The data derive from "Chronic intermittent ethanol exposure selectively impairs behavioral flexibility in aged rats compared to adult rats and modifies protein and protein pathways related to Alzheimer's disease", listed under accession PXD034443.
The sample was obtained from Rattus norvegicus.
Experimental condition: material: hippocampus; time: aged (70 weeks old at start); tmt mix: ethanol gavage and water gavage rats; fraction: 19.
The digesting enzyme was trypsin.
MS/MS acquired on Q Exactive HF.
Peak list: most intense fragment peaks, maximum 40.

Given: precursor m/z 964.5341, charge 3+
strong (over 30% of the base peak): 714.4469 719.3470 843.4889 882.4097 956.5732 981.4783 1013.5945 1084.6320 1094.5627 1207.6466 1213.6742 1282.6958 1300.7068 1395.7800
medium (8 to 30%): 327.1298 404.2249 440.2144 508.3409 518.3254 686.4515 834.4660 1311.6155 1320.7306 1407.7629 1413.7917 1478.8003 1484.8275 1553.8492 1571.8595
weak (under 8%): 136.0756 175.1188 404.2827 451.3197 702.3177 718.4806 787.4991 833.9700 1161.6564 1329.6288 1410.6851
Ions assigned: 175.1188 -> y1 +R, 404.2249 -> y3 +TQ, 719.3470 -> y5 +PW[Dioxidation], 882.4097 -> y6 +Y, 981.4783 -> y7 +V, 1094.5627 -> y8 +I, 1207.6466 -> y9 +L, 1320.7306 -> y10 +L, 1407.7629 -> y11 +S, 1478.8003 -> y12 +A, 404.2827 -> b1 +[TMTpro]-V, 518.3254 -> b2 +N, 714.4469 -> b4 +PV, 843.4889 -> b5 +E, 956.5732 -> b6 +I, 1013.5945 -> b7 +G, 1084.6320 -> b8 +A, 1213.6742 -> b9 +E, 1300.7068 -> b10 +S, 1413.7917 -> b11 +L, 1484.8275 -> b12 +A, 1571.8595 -> b13 +S, 702.3177 -> y5-NH3, 1282.6958 -> b10-H2O, 1395.7800 -> b11-H2O, 1553.8492 -> b13-H2O, 686.4515 -> a4, 440.2144 -> internal NPVE, 136.0756 -> imm(Y)
Ranking:
1. [TMTpro]-VNPVEIGAESLASLLIVYPW[Dioxidation]TQR | fairly high, 85%
Elemental formula: C126[13C]7H212N30[15N]2O39; Theoretical neutral mass: 2890.5765 Da; Share of listed intensity explained: 93%; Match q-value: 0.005; Order taken from the database: P3-V4, P19-W20, T21-Q22